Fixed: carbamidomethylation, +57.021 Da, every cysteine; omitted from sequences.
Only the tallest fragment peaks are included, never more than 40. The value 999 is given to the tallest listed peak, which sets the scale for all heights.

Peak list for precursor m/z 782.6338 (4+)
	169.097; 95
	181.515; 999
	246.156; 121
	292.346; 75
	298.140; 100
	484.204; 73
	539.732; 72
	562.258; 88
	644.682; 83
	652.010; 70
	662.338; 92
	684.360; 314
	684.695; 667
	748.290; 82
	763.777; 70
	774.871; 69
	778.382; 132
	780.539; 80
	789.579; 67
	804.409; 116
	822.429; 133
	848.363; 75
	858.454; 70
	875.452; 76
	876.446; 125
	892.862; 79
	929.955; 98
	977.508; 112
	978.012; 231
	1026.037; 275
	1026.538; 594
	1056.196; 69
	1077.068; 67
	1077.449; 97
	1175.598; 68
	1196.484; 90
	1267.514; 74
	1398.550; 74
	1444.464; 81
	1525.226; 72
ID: MADTSGGGAVETPPAAAAEVAVVEAAAAPHSHGK
Match probability: 0.60
Neutral mass: 3126.506 Da
Labelled peaks: y(22)^3 M+1 (684.695), y(22)^2 M+1 (1026.538), y(22)^3 (684.360), y(22)^2 (1026.037), y(21)^2 M+1 (978.012), y(17)^2 (822.429), parent-17^4 (778.382), y(8) (804.409), y(21)^2 (977.508), b(12) (1077.449), y(6) (662.338), b(9) (748.290), y(9) (875.452), y(21)^3 (652.010)

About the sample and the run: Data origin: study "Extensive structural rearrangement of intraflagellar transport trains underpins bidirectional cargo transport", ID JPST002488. The analysed material came from Chlamydomonas reinhardtii. The sample: strain: CC-4422 (dhc1b-3, mt+); genotype: dhc1b-3 temperature-sensitive dynein-2 heavy chain mutant; material: cilia; treatment: 34 °C for 10 hours, in situ DSSO cross-linking; medium: Tris-acetate-phosphate (TAP); extract: DSSO cross-linked peptides, size exclusion chromatography fraction; fraction: SEC B2. Proteins were digested with trypsin. Instrument used: Orbitrap Eclipse.